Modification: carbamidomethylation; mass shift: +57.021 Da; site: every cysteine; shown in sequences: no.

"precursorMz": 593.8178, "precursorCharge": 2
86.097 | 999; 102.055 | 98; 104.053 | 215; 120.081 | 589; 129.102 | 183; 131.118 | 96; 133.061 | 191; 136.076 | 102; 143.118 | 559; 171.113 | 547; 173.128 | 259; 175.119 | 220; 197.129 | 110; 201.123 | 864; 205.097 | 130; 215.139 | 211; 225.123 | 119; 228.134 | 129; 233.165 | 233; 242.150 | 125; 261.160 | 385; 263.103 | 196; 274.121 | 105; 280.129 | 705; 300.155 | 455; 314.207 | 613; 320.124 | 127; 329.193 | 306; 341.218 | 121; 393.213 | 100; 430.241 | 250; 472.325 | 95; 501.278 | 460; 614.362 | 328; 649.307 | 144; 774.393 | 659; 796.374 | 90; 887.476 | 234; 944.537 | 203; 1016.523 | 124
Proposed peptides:
1. GIEICIATPGR - very strong, 99%
Mods: only the fixed ones
Intensity explained: 46%
Cleavages seen: 8 of 10
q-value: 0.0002
Taxon: Psylliodes chrysocephalus
Ion assignments: 86.097 = imm. L/I | 102.055 = imm. E | 143.118 = a2 | 171.113 = b2 | 175.119 = y1 | 274.121 = int(IC) | 300.155 = b3 | 329.193 = y3 | 430.241 = y4 | 501.278 = y5 | 614.362 = y6 | 774.393 = y7 | 887.476 = y8 | 1016.523 = y9

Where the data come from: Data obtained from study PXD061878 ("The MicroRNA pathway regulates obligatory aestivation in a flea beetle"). Sampled organism(s): Psylliodes chrysocephalus. Conditions of this sample: material: whole body, adult females (pool of 4). The peptides come from proteins digested with trypsin. The peptide ions were fragmented by HCD; the mass spectrometer was Q Exactive.